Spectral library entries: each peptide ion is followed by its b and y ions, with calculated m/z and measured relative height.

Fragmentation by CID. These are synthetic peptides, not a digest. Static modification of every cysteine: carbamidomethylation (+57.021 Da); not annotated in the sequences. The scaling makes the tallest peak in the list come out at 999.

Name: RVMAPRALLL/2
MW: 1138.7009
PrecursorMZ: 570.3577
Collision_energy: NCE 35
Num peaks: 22
245.186 90 y2
256.177 7 b2
278.157 3 b5²⁺
356.208 240 b6²⁺
358.270 29 y3
387.217 35 b3
391.726 71 b7²⁺
429.307 5 y4
448.268 229 b8²⁺
458.254 164 b4
492.307 22 y9²⁺
504.810 999 b9²⁺
555.307 44 b5
585.408 10 y5
682.461 151 y6
711.408 32 b6
753.498 111 y7
782.445 7 b7
884.539 291 y8
895.529 22 b8
983.607 330 y9
1008.614 18 b9

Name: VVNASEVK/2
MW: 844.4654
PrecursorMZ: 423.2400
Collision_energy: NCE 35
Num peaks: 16
147.113 32 y1
199.144 290 b2
246.181 51 y2
267.150 2 y5²⁺
313.187 54 b3
324.172 23 y6²⁺
373.706 21 y7²⁺
375.224 15 y3
384.224 35 b4
462.256 67 y4
471.256 6 b5
533.293 101 y5
600.299 27 b6
647.336 999 y6
699.367 21 b7
746.404 50 y7

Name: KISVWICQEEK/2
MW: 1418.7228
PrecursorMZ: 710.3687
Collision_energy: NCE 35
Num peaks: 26
242.186 62 b2
276.155 108 y2
307.687 18 b5²⁺
329.218 42 b3
347.147 5 y5²⁺
405.198 55 y3
428.287 140 b4
444.244 20 b7²⁺
508.273 58 b8²⁺
533.257 44 y4
546.263 76 y8²⁺
572.795 88 b9²⁺
614.366 162 b5
637.316 105 b10²⁺
646.321 111 y10²⁺
693.287 901 y5
727.450 210 b6
806.371 443 y6
887.481 44 b7
992.451 844 y7
1015.539 53 b8
1091.519 224 y8
1144.582 279 b9
1178.551 999 y9
1273.625 106 b10
1291.635 325 y10

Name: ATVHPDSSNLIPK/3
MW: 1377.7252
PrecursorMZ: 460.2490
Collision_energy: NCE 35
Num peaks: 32
147.113 64 y1
173.092 398 b2
179.128 38 y3²⁺
205.113 8 b4²⁺
244.166 433 y2
272.160 48 b3
292.692 92 y5²⁺
311.153 287 b6²⁺
336.208 23 y6²⁺
357.250 319 y3
379.724 15 y7²⁺
398.185 266 b8²⁺
409.219 149 b4
437.237 235 y8²⁺
470.334 191 y4
485.764 574 y9²⁺
506.272 23 b5
511.749 324 b10²⁺
554.293 239 y10²⁺
568.291 225 b11²⁺
584.377 236 y5
616.817 167 b12²⁺
621.299 42 b6
654.351 999 y12²⁺
671.409 47 y6
708.331 57 b7
758.441 42 y7
795.363 66 b8
873.468 8 y8
909.406 92 b9
970.520 240 y9
1022.490 113 b10

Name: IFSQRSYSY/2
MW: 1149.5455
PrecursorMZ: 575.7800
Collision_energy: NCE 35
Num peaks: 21
182.081 96 y1
261.160 244 b2
269.113 289 y2
338.158 13 y5²⁺
348.192 30 b3
360.195 3 b6²⁺
432.177 53 y3
441.727 23 b7²⁺
445.704 59 y7²⁺
476.250 159 b4
485.243 191 b8²⁺
519.209 117 y4
519.238 117 y8²⁺
632.352 95 b5
675.310 72 y5
719.383 90 b6
803.368 62 y6
882.447 503 b7
890.400 999 y7
969.479 240 b8
1037.469 66 y8

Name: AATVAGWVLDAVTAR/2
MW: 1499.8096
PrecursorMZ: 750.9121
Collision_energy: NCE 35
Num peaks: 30
244.129 15 b3
246.156 54 y2
343.198 50 b4
347.204 433 y3
373.214 1 y7²⁺
414.235 116 b5
446.272 262 y4
471.256 48 b6
517.309 675 y5
544.298 2 y10²⁺
579.817 13 y11²⁺
629.351 128 y12²⁺
632.336 740 y6
657.336 144 b7
679.875 124 y13²⁺
715.394 10 y14²⁺
745.420 103 y7
756.404 34 b8
844.489 931 y8
869.488 195 b9
984.515 142 b10
1030.568 453 y9
1055.552 138 b11
1087.589 999 y10
1154.620 304 b12
1158.627 468 y11
1255.668 74 b13
1257.695 38 y12
1326.705 28 b14
1358.743 3 y13